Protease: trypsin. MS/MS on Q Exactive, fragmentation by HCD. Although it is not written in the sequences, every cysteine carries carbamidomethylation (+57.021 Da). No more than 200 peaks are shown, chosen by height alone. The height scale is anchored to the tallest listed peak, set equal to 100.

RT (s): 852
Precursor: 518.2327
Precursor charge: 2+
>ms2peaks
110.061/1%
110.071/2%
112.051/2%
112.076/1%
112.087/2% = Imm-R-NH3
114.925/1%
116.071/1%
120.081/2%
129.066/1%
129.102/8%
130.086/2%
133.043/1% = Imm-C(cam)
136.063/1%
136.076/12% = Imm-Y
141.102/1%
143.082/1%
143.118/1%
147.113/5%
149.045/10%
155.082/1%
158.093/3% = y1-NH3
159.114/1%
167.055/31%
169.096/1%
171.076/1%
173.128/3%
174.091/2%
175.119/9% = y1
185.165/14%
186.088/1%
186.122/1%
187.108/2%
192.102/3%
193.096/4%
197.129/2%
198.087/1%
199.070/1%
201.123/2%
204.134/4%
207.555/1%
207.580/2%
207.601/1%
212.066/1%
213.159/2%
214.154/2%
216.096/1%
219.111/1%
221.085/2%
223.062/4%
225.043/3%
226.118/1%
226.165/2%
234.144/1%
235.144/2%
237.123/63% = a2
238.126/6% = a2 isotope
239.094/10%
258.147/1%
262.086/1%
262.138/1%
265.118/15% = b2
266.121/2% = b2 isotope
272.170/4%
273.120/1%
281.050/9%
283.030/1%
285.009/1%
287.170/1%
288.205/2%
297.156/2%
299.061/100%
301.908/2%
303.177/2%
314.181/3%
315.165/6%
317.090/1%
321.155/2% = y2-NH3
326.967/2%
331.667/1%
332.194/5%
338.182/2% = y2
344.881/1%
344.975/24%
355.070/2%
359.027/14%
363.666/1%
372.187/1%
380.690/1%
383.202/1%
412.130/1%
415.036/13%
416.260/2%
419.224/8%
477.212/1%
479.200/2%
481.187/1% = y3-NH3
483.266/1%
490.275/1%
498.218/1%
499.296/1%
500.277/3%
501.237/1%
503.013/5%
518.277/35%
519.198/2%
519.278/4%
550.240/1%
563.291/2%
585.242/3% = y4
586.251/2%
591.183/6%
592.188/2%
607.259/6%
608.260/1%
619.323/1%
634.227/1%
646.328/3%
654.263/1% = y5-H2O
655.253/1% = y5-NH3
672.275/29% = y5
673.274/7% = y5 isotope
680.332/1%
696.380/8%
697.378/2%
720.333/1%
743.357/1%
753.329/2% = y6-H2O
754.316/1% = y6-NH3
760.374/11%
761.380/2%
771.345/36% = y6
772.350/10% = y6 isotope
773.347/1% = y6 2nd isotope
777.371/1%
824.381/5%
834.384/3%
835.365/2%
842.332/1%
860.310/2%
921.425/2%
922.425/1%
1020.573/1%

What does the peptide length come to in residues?
Peptide length = 8 residues.

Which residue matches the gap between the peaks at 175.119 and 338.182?
Subtraction gives 163.063, which matches the residue mass of tyrosine (Y) (163.063).

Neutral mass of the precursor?
(m/z − 1.00728) × 2 = 1034.451 Da.

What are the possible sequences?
{"TYVSSCYR": "confident, 99%"}

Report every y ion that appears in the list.
y1, y2, y4, y5 and y6.

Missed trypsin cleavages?
No site was missed.

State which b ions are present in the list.
b2.

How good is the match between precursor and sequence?
With a calculated m/z of 518.2318, the error comes to +1.7 ppm.